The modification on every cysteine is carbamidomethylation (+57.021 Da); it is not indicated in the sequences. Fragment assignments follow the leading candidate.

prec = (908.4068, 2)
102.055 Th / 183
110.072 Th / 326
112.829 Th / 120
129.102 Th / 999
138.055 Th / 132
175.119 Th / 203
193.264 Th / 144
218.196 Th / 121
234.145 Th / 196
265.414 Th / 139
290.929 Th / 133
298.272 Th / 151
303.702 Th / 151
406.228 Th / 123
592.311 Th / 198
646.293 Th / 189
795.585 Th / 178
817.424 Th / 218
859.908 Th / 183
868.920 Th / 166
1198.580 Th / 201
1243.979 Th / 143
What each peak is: none
Likeliest peptide: none found

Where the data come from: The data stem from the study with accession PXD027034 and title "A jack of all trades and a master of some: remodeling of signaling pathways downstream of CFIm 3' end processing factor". The origin of the sample is Homo sapiens. The sample: material: cultured cells (cell line). Run on Q Exactive HF.